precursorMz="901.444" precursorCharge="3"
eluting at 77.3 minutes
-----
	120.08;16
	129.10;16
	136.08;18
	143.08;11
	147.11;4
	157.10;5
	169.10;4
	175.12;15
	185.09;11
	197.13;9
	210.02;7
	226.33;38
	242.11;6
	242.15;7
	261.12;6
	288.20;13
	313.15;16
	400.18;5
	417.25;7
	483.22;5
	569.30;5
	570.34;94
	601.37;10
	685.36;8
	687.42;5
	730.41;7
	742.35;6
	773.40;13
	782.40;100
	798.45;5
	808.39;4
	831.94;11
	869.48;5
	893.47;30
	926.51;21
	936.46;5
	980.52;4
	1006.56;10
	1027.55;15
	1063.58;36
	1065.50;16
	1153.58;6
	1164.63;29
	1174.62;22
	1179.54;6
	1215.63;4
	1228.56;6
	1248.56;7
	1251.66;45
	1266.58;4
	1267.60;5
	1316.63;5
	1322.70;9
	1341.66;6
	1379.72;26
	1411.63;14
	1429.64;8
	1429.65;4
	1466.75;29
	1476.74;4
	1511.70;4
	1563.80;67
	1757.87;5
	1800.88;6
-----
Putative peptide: YPAPEHLQEYNSVFTGALDPGLQR - 0.99
PTMs: none
Chemical formula: C122H180N32O38
Calculated monoisotopic mass: 2701.3136 Da
Share of listed intensity explained: 30%
Bonds covered: 14 of 23
Protein match: WASH complex subunit 1 (Washc1, B2RYF7)
Protein's organism: Rattus norvegicus
Precursor neutral mass: 2701.310 Da
Fragment matches:
120.08	Imm-F
136.08	Imm-Y
175.12	y1
242.15	int GAL
261.12	b2
570.34	y5
685.36	y6
798.45	y7
808.39	b7
869.48	y8
926.51	y9
936.46	b8
1027.55	y10
1065.50	b9
1174.62	y11
1228.56	b10
1411.63	b12-H2O
1429.64	b12

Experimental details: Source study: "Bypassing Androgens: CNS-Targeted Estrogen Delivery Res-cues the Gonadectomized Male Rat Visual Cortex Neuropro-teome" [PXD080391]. Organism(s): Rattus norvegicus. Sample details: strain: Brown Norway; material: visual cortex. Proteolysis was carried out with trypsin. The mass spectrometer was Orbitrap Exploris 480.